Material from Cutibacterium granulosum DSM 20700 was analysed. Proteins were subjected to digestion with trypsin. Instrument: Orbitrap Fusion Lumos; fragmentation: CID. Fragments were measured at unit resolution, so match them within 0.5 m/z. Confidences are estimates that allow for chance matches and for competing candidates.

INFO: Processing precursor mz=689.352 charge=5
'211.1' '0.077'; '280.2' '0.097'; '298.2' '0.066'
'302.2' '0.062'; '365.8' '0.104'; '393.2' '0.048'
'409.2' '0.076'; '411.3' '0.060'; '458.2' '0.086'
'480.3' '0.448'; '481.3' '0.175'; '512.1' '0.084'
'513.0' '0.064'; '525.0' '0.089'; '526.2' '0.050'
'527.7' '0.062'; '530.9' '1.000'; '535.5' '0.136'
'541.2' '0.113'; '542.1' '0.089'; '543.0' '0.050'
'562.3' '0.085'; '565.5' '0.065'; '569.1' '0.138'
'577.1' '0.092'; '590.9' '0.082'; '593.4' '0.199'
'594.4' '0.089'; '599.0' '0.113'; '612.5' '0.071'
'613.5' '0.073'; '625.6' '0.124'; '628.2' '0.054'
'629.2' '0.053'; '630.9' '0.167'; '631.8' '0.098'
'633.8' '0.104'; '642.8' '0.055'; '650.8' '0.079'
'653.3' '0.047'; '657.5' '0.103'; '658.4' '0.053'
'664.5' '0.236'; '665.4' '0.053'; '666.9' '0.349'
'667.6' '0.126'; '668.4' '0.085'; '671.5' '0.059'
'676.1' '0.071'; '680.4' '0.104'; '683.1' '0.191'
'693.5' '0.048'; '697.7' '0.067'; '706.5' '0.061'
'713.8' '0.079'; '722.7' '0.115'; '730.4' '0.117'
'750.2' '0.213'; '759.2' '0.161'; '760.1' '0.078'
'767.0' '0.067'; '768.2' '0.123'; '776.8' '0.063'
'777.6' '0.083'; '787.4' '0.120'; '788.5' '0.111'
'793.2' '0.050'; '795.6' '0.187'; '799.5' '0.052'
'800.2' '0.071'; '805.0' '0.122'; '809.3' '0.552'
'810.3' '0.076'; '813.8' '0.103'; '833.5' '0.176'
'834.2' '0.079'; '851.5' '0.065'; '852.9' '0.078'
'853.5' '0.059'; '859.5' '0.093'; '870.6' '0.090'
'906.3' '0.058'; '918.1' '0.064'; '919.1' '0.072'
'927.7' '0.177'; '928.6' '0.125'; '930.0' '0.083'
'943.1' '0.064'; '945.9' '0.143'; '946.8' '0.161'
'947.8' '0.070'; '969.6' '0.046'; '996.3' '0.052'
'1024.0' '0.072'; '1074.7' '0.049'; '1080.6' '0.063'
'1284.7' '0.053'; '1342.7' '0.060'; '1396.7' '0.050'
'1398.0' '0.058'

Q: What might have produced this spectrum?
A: IPSIFVWTHDSIGVGEDGPTHQPIEHLAAYR [secure]

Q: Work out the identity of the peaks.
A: {"b2": 211.1, "b3-H2O": 280.2, "b3": 298.2, "y6++": 365.8, "b4-H2O": 393.2, "y3": 409.2, "b4": 411.3, "y4": 480.3, "y4 isotope": 481.3, "y9++": 535.5, "y15+++": 569.1, "y5": 593.4, "y5 isotope": 594.4, "b10++": 599.0, "b6": 657.5, "b6 isotope": 658.4, "y19+++": 683.1, "y6": 730.4, "y13++": 767.0, "y14++": 795.6, "y15++": 852.9, "y7": 859.5, "b17++": 927.7, "y17++": 945.9, "y19++": 1024.0, "y20++": 1080.6, "b12": 1396.7}

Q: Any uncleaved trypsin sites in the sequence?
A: Zero missed sites.

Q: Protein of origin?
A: Transketolase (L860_08060, A0A9X5LSZ4), residues 474 to 504.

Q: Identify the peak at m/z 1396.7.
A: The peak at m/z 1396.7 belongs to b12, i.e. the first 12 residues (IPSIFVWTHDSI), charge 1+.